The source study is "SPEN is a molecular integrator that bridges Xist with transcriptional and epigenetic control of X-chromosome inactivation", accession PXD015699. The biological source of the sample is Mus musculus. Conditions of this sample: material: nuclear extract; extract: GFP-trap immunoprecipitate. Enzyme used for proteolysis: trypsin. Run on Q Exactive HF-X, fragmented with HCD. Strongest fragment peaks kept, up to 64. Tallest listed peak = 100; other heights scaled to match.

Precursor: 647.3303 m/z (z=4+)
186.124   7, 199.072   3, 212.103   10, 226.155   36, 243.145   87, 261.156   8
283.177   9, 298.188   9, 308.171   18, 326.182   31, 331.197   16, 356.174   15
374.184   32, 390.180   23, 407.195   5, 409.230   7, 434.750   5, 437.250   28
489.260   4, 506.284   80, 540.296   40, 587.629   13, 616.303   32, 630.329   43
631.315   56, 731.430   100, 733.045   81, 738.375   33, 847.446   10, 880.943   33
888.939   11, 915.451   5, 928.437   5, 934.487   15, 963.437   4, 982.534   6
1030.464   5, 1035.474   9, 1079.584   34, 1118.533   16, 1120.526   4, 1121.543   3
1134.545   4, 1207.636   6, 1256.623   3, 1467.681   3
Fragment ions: 731.430 (y6), 243.145 (b3), 506.284 (y4), 540.296 (y10^2+), 226.155 (PK internal), 1079.584 (y10), 738.375 (y24^3+), 374.184 (b4), 437.250 (PGGPK internal), 356.174 (b4-H2O), 888.939 (y19^2+), 212.103 (PGG internal), 283.177 (GPK internal), 186.124 (GK internal), 409.230 (y3), 982.534 (y9), 1207.636 (y12), 434.750 (y7^2+), 928.437 (b22^2+), 489.260 (y4-NH3), 1256.623 (y27-NH3^2+)
Possible peptides:
  GGKMPGGPKPGGGPGM(ox)GAPGGHPKPPHR - moderate
  GGKM(ox)PGGPKPGGGPGMGAPGGHPKPPHR - very weak
Source protein: Splicing factor, proline- and glutamine-rich (Sfpq, Q8VIJ6) | Protein positions: 201-228 | Neutral mass: 2585.292 Da
Apparently also in the isolation window: SGSQSSTSQLPSK [z=2] - 331.197 (y3), 847.446 (y8), 934.487 (y9), 963.437 (b10)